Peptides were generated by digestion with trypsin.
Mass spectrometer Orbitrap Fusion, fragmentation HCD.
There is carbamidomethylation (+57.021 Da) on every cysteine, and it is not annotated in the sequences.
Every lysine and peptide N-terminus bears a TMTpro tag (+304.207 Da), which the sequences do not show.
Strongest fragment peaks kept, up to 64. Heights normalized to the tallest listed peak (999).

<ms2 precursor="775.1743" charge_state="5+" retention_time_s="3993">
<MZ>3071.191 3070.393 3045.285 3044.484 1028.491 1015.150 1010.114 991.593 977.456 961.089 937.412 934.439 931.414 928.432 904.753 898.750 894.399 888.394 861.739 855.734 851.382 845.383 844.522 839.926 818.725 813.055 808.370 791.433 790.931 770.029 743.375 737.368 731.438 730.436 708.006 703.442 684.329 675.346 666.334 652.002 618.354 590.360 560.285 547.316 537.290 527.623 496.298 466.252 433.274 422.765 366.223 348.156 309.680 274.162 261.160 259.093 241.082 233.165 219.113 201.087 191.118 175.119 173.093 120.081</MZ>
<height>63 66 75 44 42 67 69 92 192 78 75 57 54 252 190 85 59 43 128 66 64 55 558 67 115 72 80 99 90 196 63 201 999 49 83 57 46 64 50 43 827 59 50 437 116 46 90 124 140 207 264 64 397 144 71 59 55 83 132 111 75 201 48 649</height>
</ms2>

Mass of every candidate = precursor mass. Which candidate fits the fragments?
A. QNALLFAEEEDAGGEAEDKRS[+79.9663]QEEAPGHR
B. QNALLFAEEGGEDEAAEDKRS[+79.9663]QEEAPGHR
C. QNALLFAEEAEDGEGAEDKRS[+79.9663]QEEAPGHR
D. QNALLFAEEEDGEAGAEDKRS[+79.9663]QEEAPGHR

(D)

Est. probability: 0.99
Fragment assignments: 120.081 -> imm. F, 173.093 -> internal AE-CO, 175.119 -> y(1), 191.118 -> internal FA-CO, 201.087 -> internal AE, 219.113 -> internal FA, 233.165 -> internal LF-CO, 241.082 -> internal EE-H2O, 259.093 -> internal EE, 261.160 -> internal LF, 348.156 -> internal FAE, 433.274 -> b(1), 466.252 -> y(4), 537.290 -> y(5), 547.316 -> b(2), 560.285 -> y(11)+++, 590.360 -> a(3), 618.354 -> b(3), 666.334 -> y(6), 684.329 -> y(15)+++, 703.442 -> a(4), 708.006 -> y(16)+++, 731.438 -> b(4), 770.029 -> y(18)+++, 790.931 -> y(11)-H3PO4++, 791.433 -> y(11)-H3PO4++ isotope, 808.370 -> y(19)+++, 839.926 -> y(11)++, 844.522 -> b(5), 851.382 -> y(20)+++, 894.399 -> y(21)+++, 937.412 -> y(22)+++, 961.089 -> y(23)+++, 991.593 -> b(6), 1010.114 -> y(24)+++